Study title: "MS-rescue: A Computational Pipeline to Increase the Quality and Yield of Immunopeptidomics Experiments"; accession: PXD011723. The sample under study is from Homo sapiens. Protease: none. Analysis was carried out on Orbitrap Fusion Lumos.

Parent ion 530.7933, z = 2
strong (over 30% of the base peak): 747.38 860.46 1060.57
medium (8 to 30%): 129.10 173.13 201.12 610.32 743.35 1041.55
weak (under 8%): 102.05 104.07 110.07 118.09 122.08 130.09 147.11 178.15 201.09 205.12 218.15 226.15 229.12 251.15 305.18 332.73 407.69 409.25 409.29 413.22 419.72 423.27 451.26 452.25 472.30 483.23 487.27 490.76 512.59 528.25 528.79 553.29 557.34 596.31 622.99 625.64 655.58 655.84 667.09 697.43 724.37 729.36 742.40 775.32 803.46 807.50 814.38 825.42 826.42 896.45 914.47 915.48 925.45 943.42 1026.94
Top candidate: SLLHGTFSAK
Probability correct: 0.99
Could also be: none close
Modified residues: none; Chemical formula: C48H77N13O14; Explained intensity: 76%; Bond coverage: 9 of 9; Protein match: tRNA (adenine(58)-N(1))-methyltransferase non-catalytic subunit TRM6 (TRMT6, Q9UJA5); Species: Homo sapiens
Peaks accounted for:
110.07: immonium H
129.10: y1-H2O
130.09: y1-NH3
147.11: y1
173.13: a2
201.12: b2
218.15: y2
251.15: internal LH
305.18: y3
413.22: b8-H2O²⁺
423.27: a4
451.26: b4
452.25: y4
487.27: y9²⁺
553.29: y5
610.32: y6
729.36: y7-H2O
747.38: y7
825.42: b8-H2O
860.46: y8
896.45: b9-H2O
914.47: b9
1060.57: precursor